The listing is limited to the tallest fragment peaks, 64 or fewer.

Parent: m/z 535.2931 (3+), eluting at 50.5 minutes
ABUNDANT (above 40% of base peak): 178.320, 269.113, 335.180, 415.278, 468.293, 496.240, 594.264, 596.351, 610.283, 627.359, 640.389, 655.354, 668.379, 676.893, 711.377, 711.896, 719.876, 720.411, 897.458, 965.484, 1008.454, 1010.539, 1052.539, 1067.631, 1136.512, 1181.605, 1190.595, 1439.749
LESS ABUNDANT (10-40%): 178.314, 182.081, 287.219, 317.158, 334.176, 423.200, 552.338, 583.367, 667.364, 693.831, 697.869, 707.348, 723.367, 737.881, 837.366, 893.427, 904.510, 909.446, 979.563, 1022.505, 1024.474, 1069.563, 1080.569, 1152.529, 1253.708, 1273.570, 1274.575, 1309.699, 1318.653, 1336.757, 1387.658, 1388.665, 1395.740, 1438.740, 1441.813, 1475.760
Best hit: IRQAPGKGLEWVSY (prob. 99%)
Intensity explained: 33%
From protein: Immunoglobulin heavy variable 3-11 (IGHV3-11, P01762)
Residues: 56-69
Protein's organism: Homo sapiens
Neutral mass: 1602.857 Da
Identified fragments:
182.081 → y1
269.113 → y2
965.484 → z8
1022.505 → z9
1190.595 → z11
1318.653 → z12
737.881 → z13++
668.379 → b12++
711.896 → b13++
287.219 → c2
415.278 → c3
583.367 → c5
640.389 → c6
1067.631 → c10
1253.708 → c11
627.359 → c11++
676.893 → c12++
720.411 → c13++
1475.760 → z13+H
Probable second peptide in the scan: TVLHQDWLNGKEY (3+), giving y4 496.240, y5 610.283, y6 723.367, y7 909.446, y8 1024.474, y9 1152.529

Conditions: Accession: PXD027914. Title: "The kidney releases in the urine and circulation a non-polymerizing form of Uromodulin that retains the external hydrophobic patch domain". Source organism: Homo sapiens. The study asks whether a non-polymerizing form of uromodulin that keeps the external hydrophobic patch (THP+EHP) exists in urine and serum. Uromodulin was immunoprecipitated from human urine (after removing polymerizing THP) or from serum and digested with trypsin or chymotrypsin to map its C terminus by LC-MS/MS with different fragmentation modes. Proteins were cut into peptides with chymotrypsin. Fragmentation was done with EThcD.